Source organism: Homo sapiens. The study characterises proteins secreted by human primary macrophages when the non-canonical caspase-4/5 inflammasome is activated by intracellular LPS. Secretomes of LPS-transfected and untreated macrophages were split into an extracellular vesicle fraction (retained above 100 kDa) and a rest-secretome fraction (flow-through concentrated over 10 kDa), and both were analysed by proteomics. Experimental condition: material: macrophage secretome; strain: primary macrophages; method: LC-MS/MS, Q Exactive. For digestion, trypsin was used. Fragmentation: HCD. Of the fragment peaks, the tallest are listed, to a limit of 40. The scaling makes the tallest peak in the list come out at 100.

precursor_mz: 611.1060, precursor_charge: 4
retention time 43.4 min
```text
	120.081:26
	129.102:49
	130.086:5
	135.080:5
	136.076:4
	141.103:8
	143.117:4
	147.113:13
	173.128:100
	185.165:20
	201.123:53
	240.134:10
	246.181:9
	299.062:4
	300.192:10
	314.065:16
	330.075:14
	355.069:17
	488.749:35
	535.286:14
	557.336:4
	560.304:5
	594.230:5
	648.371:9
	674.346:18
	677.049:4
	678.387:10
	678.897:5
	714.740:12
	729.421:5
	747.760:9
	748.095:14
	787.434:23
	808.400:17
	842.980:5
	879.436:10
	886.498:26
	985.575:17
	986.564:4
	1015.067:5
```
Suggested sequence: SLVLDTKDLTIEKVVINGQEVK - secure, 99%
Elemental formula: C108H189N27O36
Bonds covered: 11 of 21
Protein match: Leukotriene A-4 hydrolase (LTA4H, P09960)
Species: Homo sapiens
Precursor neutral mass: 2440.395 Da
Peaks accounted for:
| m/z | ion |
|---|---|
| 147.113 | y_1 |
| 246.181 | y_2 |
| 560.304 | y_5 |
| 674.346 | y_6 |
| 787.434 | y_7 |
| 886.498 | y_8 |
| 557.336 | y_10^2 |
| 842.980 | y_15^2 |
| 1015.067 | y_18^2 |
| 677.049 | y_18^3 |
| 714.740 | y_19^3 |
| 747.760 | y_20^3 |
| 201.123 | b_2 |
| 300.192 | b_3 |
| 129.102 | y_1-H2O |
| 130.086 | y_1-NH3 |
| 535.286 | b_10-NH3^2 |
| 173.128 | a_2 |
| 748.095 | y_20^3 isotope |